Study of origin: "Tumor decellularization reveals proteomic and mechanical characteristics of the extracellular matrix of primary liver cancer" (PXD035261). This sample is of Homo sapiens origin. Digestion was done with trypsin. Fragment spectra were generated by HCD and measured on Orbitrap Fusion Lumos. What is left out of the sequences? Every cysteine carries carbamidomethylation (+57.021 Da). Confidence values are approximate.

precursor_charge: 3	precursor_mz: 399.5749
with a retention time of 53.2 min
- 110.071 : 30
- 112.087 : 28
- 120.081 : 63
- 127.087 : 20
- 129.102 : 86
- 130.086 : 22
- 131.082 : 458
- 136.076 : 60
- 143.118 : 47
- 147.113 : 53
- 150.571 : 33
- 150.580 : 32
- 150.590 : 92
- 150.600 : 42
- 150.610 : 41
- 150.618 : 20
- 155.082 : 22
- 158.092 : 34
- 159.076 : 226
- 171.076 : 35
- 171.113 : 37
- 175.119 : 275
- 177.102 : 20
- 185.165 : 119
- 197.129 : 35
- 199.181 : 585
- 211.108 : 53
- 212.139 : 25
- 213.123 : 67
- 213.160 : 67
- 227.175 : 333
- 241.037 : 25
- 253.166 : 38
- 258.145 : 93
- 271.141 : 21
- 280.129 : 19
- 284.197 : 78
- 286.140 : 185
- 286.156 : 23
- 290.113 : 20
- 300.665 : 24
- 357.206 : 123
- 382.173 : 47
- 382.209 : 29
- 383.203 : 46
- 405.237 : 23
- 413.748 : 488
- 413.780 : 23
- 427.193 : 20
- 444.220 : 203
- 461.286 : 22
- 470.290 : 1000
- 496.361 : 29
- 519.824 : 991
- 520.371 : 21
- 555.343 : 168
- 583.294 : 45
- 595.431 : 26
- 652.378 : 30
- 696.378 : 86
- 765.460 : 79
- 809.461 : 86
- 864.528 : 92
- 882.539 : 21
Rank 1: SAVLLLRPGDR
ID confidence: 0.99
Alternative assignments: -
PTMs: none; Formula: C52H93N17O15; Mass error: -0.7 ppm; Intensity explained: 79%; Cleavages seen: 8 of 10; From protein: Collagen alpha-1(VIII) chain (COL8A1, P27658); Position in protein: 703-713; Protein's organism: Homo sapiens; Cleavage: one end was not made by the enzyme; Residues whose order the peaks leave open: P8-D10
Peak annotations: y8++ (470.290), y9++ (519.824), internal LL-CO (199.181), y7++ (413.748), a2+ (131.082), internal LL (227.175), y1+ (175.119), b2+ (159.076), y4+ (444.220), y10++ (555.343), y6++ (357.206), internal VL-CO (185.165), b3+ (258.145), y6-NH3+ (696.378), y7-NH3+ (809.461), internal AVL (284.197), internal VL (213.160), internal AV-CO (143.118), y5-NH3+ (583.294), internal AV (171.113), y1-NH3+ (158.092), internal LLLR (496.361), immonium R-NH3 (112.087), y5++ (300.665), y7-NH3++ (405.237), y8-H2O++ (461.286), internal PG (155.082), internal PG-CO (127.087), y4-NH3+ (427.193)